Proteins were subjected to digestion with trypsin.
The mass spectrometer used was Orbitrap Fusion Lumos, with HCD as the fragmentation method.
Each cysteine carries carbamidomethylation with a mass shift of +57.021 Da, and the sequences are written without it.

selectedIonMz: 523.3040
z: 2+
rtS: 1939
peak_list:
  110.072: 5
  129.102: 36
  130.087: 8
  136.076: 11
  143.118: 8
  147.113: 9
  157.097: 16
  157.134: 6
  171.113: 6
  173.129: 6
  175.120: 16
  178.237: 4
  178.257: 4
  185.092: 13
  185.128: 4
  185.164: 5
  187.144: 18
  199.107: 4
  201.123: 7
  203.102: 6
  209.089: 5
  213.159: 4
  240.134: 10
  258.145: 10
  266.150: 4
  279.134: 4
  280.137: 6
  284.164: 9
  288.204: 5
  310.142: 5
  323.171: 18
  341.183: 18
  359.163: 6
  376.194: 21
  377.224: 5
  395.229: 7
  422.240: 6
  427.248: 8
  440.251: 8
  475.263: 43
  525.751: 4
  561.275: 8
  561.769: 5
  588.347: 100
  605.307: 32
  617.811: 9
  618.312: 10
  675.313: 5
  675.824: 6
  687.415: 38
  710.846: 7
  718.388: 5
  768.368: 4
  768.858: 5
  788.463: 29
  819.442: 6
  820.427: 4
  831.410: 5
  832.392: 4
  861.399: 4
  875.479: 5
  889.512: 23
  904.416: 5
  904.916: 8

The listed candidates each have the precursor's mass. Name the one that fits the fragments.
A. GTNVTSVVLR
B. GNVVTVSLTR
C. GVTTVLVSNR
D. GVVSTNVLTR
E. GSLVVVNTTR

Candidate C, GVTTVLVSNR. The b and y ion matches total 2 for A, 1 for B, 9 for C, 3 for D and 3 for E.

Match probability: 99%
Fragment matches:
m/z 588.347: y5
m/z 475.263: y4
m/z 687.415: y6
m/z 129.102: a2
m/z 788.463: y7
m/z 889.512: y8
m/z 376.194: y3
m/z 341.183: b4-H2O
m/z 175.120: y1
m/z 157.097: b2
m/z 185.092: internal-TT-H2O
m/z 240.134: b3-H2O
m/z 258.145: b3
m/z 440.251: b5-H2O
m/z 201.123: internal-VT
m/z 173.129: internal-VT-CO
m/z 203.102: internal-TT
m/z 185.164: internal-VL-CO
m/z 213.159: internal-VL
Likely co-fragmented peptide: EPTIGGNMVK [z=2] - y1 147.113, y3 377.224, y6 605.307, y7 718.388, y8 819.442